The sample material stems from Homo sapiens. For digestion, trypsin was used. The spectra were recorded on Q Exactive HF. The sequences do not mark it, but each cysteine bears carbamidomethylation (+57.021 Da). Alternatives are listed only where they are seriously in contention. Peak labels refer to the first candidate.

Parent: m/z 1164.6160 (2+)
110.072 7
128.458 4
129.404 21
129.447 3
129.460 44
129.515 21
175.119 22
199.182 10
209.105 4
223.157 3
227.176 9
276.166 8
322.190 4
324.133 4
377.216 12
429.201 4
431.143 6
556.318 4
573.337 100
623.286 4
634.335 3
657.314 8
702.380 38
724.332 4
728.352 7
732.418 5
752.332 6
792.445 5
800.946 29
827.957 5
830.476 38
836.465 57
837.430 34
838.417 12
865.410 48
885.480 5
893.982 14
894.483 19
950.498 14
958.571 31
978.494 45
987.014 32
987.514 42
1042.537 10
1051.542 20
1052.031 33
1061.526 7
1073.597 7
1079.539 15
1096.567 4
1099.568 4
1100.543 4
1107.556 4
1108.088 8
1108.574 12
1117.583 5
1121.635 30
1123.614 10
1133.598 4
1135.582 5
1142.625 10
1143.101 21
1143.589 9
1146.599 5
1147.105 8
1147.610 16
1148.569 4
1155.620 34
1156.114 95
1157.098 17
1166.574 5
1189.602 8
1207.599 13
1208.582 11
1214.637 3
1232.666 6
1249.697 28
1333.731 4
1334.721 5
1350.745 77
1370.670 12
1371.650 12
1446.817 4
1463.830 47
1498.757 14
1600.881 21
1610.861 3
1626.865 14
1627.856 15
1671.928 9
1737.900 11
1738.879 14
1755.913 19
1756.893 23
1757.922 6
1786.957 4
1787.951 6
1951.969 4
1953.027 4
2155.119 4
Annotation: y1 at 175.119, y2 at 276.166, y3 at 377.216, y5 at 573.337, y6 at 702.380, y7 at 830.476, y8 at 958.571, y9 at 1121.635, y10 at 1249.697, y11 at 1350.745, y12 at 1463.830, y12++ at 732.418, y13 at 1600.881, y13++ at 800.946, y14 at 1671.928, y14++ at 836.465, y15 at 1786.957, y15++ at 893.982, y17++ at 987.014, y18++ at 1051.542, y19++ at 1108.088, b2 at 227.176, b6 at 657.314, b7 at 728.352, b8 at 865.410, b9 at 978.494, b10 at 1079.539, b11 at 1207.599, b12 at 1370.670, b13 at 1498.757, b14 at 1626.865, b15 at 1755.913, y5-NH3 at 556.318, y10-NH3 at 1232.666, y11-NH3 at 1333.731, y12-NH3 at 1446.817, y13-NH3++ at 792.445, y14-NH3++ at 827.957, y18-H2O++ at 1042.537, y19-NH3++ at 1099.568, b10-H2O at 1061.526, b11-H2O at 1189.602, b15-H2O at 1737.900, b15-NH3 at 1738.879, a2 at 199.182, a9 at 950.498, p-H2O++ at 1155.620, p-NH3++ at 1156.114, internal AH at 209.105, internal AHL at 322.190, internal DAH at 324.133, internal LEGE at 429.201, internal EGED at 431.143, Imm-H at 110.072, y15++ M+1 at 894.483, y17++ M+1 at 987.514, b14 M+1 at 1627.856, y15 M+1 at 1787.951
Suggested sequence: LLEGEDAHLTQYKKEPVTTR
P(correct): 99%
Close rivals: none close
PTMs: none | Elemental formula: C102H166N28O34 | Calculated mass: 2327.2121 Da | Error: +2.3 ppm | Matched intensity: 74% | Bond coverage: 17 of 19 | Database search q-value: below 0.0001 | Protein's organism: Homo sapiens | Stretches of unproven order: G4-E5, P16-V17